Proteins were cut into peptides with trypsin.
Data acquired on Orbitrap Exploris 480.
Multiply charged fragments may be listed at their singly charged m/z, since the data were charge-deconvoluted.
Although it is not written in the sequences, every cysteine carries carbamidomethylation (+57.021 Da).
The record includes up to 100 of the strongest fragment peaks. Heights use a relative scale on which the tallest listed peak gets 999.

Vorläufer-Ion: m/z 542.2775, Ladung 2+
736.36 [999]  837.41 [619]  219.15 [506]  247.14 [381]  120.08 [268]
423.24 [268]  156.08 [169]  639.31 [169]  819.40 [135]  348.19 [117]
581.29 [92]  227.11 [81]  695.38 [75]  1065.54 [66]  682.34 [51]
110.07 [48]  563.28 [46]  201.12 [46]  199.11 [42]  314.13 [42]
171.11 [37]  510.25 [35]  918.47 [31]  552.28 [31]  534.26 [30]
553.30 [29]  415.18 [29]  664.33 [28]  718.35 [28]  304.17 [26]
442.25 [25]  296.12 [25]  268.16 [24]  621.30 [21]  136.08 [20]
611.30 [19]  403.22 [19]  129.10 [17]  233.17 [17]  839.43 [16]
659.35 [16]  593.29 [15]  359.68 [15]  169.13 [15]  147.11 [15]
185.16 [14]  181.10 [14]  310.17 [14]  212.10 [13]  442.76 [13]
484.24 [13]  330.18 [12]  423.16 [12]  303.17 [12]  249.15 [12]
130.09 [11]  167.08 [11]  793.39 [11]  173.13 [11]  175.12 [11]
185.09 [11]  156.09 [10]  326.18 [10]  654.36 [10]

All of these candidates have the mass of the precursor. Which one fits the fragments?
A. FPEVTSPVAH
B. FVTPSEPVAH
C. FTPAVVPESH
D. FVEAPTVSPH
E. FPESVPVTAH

Candidate B: FVTPSEPVAH. Matching the b and y ions to the spectrum gives 6 for A, 10 for B, 1 for C, 3 for D and 3 for E.

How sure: 0.99
Fragment matches: y1 156.08, y2 227.11, y3 326.18, y4 423.24, y5 552.28, y6 639.31, y7 736.36, y8 837.41, b2 247.14, b3 348.19, y5-H2O 534.26, y6-H2O 621.30, y7-H2O 718.35, y7-H2O++ 359.68, y8-H2O 819.40, y9-H2O 918.47, b3-H2O 330.18, b8-H2O 839.43, a2 219.15, int. PS-H2O 167.08, int. VA 171.11, int. VT-CO 173.13, int. TP-H2O 181.10, int. PS 185.09, int. TP 199.11, int. VT 201.12, int. PVA 268.16, int. PSE-H2O 296.12, int. PSE 314.13, int. TPSE 415.18, int. PSEPV 510.25, int. PSEPVA 581.29, immonium H 110.07, immonium F 120.08